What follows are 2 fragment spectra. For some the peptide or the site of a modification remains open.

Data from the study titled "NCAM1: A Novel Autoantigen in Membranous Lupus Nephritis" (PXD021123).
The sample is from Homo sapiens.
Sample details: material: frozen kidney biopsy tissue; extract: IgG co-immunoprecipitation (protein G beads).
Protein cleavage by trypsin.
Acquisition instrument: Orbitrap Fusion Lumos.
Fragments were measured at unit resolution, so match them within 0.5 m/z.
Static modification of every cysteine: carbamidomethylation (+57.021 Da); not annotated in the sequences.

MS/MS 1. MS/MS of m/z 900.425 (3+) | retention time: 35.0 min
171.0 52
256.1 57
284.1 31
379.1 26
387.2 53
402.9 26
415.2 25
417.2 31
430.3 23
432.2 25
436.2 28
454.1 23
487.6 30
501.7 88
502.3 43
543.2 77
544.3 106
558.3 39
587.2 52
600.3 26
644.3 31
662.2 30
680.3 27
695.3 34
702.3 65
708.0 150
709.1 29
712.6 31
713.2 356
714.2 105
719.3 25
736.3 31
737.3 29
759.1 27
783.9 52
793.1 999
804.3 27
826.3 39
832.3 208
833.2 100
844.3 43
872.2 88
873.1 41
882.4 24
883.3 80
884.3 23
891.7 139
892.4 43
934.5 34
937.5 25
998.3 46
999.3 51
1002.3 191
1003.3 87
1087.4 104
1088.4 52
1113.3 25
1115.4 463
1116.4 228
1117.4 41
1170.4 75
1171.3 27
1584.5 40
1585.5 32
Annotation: none
Peptide matches: unknown

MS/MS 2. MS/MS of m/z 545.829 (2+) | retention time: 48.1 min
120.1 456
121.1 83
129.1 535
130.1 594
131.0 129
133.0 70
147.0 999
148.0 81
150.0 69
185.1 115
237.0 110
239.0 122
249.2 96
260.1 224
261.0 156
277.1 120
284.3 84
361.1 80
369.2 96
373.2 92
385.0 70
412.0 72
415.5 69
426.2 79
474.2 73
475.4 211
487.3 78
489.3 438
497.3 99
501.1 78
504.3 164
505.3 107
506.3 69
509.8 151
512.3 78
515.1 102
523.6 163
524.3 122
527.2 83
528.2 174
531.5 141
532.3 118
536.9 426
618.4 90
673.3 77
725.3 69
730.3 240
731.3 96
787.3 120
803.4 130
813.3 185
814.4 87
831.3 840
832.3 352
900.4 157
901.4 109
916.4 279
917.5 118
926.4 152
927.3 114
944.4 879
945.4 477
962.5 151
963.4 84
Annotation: y(1) at 147.0, y(2) at 260.1, y(3) at 361.1, y(4) at 474.2, b(4) at 504.3, b(6) at 730.3, b(7) at 831.3, b(8) at 944.4, y(1)-H2O at 129.1, b(3)-H2O at 373.2, b(4)-NH3 at 487.3, b(8)-H2O at 926.4, y(7) or b(7)-H2O at 813.3, parent-H2O++ at 536.9, b(6) iso1 at 731.3, b(7) iso1 at 832.3, b(8) iso1 at 945.4
Peptide matches:
- YNLLILTLQ 0.99